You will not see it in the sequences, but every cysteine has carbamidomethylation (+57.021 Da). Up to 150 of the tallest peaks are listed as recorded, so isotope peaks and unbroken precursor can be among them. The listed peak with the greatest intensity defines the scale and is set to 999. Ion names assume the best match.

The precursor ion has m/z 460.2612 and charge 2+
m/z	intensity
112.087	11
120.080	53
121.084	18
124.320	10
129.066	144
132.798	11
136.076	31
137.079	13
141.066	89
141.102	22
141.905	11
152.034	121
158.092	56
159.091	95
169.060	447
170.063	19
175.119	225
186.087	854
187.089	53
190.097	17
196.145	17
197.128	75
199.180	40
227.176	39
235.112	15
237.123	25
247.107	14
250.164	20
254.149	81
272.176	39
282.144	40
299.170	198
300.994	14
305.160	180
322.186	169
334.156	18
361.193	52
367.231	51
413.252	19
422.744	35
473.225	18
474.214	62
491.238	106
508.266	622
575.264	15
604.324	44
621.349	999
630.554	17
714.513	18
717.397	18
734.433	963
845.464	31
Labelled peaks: 175.119 is y1 +R | 322.186 is y2 +F | 508.266 is y3 +W | 621.349 is y4 +L | 734.433 is y5 +I | 186.087 is b2 +GQ | 299.170 is b3 +I | 305.160 is y2-NH3 | 491.238 is y3-NH3 | 604.324 is y4-NH3 | 845.464 is y6-NH3 | 169.060 is b2-NH3 | 282.144 is b3-NH3 | 158.092 is a2 | 199.180 is int(IL-CO) | 227.176 is int(IL) | 334.156 is int(WF) | 413.252 is int(ILW) | 112.087 is imm R-NH3 | 120.080 is imm F | 159.091 is imm W | 170.063 is b2-NH3 isotope | 187.089 is b2 isotope
Best candidate: GQILWFR
Reliability: very high, 99%
Modifications: none | Chemical formula: C45H66N12O9 | Calculated mass: 918.5076 Da | Precursor error: +0.3 ppm | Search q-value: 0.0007 | Measured neutral mass: 918.508 Da

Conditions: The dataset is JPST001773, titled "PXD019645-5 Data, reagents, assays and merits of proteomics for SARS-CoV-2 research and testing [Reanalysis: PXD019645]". Protein digestion was performed with trypsin. MS/MS acquired on Orbitrap Fusion Lumos.